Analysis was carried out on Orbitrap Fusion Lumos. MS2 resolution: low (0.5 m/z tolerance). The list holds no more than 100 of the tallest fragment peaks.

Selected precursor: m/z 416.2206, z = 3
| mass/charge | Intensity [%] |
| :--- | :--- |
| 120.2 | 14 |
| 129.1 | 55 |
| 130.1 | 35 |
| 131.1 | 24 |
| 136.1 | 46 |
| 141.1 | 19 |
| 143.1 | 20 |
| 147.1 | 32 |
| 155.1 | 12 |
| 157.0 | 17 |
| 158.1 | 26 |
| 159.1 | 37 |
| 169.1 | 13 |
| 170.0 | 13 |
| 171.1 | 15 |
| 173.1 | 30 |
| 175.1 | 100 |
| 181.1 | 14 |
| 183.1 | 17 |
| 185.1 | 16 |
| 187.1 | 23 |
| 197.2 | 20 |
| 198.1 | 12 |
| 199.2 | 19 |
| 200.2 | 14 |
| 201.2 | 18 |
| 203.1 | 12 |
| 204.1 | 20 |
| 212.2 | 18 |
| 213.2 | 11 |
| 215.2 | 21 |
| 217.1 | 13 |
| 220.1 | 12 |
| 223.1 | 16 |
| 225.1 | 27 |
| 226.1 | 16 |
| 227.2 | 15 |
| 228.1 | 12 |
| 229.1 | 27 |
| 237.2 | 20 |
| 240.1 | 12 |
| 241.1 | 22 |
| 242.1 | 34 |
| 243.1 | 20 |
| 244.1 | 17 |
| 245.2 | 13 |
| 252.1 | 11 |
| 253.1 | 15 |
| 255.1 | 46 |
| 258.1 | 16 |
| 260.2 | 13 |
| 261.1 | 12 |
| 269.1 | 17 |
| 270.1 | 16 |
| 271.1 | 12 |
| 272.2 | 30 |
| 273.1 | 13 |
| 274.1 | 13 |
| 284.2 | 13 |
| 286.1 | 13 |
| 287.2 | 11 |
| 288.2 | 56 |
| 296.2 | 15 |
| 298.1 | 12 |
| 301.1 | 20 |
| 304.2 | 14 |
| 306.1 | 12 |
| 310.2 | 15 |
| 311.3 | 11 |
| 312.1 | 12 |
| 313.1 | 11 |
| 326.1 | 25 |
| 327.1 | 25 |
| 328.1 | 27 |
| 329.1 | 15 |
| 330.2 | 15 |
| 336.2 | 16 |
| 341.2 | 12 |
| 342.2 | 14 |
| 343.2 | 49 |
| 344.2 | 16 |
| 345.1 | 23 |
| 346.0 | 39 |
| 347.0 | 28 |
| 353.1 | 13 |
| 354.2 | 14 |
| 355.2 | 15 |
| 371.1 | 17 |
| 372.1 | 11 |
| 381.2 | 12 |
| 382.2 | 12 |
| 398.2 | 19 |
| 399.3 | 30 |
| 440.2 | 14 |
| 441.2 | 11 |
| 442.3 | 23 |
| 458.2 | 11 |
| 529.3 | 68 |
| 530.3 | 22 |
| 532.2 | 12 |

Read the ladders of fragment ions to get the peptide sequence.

Neutral mass 1245.640 Da (precursor m/z 416.2206, 3+).

Reading the y ions from the C-terminus, with water plus a proton (19.018) as the start:
y1 175.1: +156.1 = R
y2 272.2: +97.1 = P
y3 343.2: +71.0 = A
y4 442.3: +99.1 = V
y5 529.3: +87.0 = S
MH+ - last y ion: 717.3 = residues left unassigned

The b ladder begins at 1.007 (a proton) and is read from the N-terminus:
b2 242.1: +241.1 = maybe K/Q + L/I; order not shown
b3 371.1: +129.0 = E
b4 458.2: +87.1 = S

Joining the ladders at b 458.2 and y 529.3: 260.2 = maybe E + M, or F + L/I, or L/I + M(+15.99), or P + Y; order not shown

Putting the steps together: (241.1 Da)ES(260.2 Da)SVAPR. This is not a full sequence.

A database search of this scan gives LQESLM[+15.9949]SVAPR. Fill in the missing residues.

LQ weighs 241.143, for the gap of 241.1.
LM[+15.9949] weighs 260.119, for the gap of 260.2.
The peptide's calculated mass is 1245.639 Da.

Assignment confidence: 0.99
Fragment matches: y1 at 175.1, y2 at 272.2, y3 at 343.2, y4 at 442.3, y5 at 529.3, b2 at 242.1, b3 at 371.1, b4 at 458.2, y5 isotope at 530.3